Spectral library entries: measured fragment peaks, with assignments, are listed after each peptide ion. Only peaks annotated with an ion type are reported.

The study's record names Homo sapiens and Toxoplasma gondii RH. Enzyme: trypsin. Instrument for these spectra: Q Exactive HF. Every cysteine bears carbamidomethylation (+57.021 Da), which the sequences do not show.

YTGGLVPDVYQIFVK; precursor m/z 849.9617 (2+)
- 136.076 30 imm Y
- 216.098 18 int(TGG)
- 228.134 19 int(GGL)
- 237.124 20 a2
- 292.130 28 int(YQ)
- 312.155 48 int(VPD)
- 329.183 61 int(TGGL)
- 379.160 34 b4
- 391.198 21 int(VYQ)
- 393.251 23 y3
- 405.214 21 int(YQI)
- 464.251 84 a5
- 474.232 58 b5-H2O
- 475.217 26 int(PDVY)
- 492.247 74 b5
- 506.335 55 y4
- 546.296 24 y9-NH3++
- 552.281 21 int(YQIF)
- 563.320 33 a6
- 591.316 17 b6
- 603.279 173 int(PDVYQ)
- 634.397 20 y5
- 688.373 64 b7
- 716.361 211 int(PDVYQI)
- 797.454 49 y6
- 896.523 66 y7
- 1011.543 51 y8
- 1108.607 1000 y9
- 1207.672 125 y10
- 1359.745 538 y12-H2O
How sure: 99%

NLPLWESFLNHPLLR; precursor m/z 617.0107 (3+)
- 120.081 47 imm F
- 159.092 37 imm W
- 175.120 67 y1
- 183.149 253 int(LP-CO)
- 200.140 141 a2
- 211.144 42 int(LP)
- 228.136 23 b2
- 316.130 39 int(WE)
- 325.189 27 b3
- 481.309 55 y4-NH3
- 498.341 383 y4
- 548.819 56 y9++
- 613.335 71 y10++
- 635.400 118 y5
- 697.868 89 y11-NH3++
- 706.380 92 y11++
- 749.440 438 y6
- 862.527 362 y7
- 1009.592 263 y8
- 1079.589 209 y9-NH3
- 1096.624 802 y9
- 1225.660 1000 y10
How sure: 99%

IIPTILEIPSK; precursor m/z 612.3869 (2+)
- 129.103 120 y1-H2O
- 147.113 105 y1
- 227.176 69 b2
- 294.182 112 int(IPT-H2O)
- 312.192 127 int(IPT)
- 331.198 623 y3
- 356.218 130 int(ILE)
- 444.282 179 y4
- 499.298 225 y9++
- 554.322 637 int(PTILE)
- 573.327 205 y5
- 667.402 314 int(PTILEI)
- 686.408 767 y6
- 799.493 613 y7
- 900.541 1000 y8
- 997.598 471 y9
How sure: 99%